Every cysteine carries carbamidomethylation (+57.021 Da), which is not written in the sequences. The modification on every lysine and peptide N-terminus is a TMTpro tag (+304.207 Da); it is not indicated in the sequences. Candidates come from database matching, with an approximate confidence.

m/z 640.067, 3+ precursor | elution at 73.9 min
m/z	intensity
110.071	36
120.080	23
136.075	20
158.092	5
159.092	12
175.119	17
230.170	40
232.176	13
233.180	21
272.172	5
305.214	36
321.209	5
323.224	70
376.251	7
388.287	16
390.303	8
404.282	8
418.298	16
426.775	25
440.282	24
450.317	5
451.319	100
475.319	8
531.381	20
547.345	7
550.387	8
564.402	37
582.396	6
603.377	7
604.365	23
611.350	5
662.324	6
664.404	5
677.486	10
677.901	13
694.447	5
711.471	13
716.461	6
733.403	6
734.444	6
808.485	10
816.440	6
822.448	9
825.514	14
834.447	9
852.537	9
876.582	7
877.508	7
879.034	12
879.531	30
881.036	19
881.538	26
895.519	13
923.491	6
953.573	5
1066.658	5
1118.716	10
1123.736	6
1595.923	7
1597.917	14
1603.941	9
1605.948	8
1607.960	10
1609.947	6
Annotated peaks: 120.080 [imm F], 305.214 [whole tag], 426.775 [b2^2], 451.319 [y1], 547.345 [b4^2], 564.402 [y2], 604.365 [b5^2], 677.901 [b6^2], 694.447 [y3-NH3], 711.471 [y3], 734.444 [b7^2], 808.485 [y4-NH3], 825.514 [y4], 852.537 [b2], 953.573 [y5], 1066.658 [y6]
Proposed peptide: KDLQNFLK - very high
Modified residues: only the fixed ones; Molecular formula: C70[13C]21H151N15[15N]6O22; Cleavages seen: 6 of 7; Measured neutral mass: 1917.179 Da

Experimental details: Sample from Homo sapiens. Peptides were produced with trypsin as the protease. The instrument in this experiment was Orbitrap Exploris 480; ions were fragmented by HCD.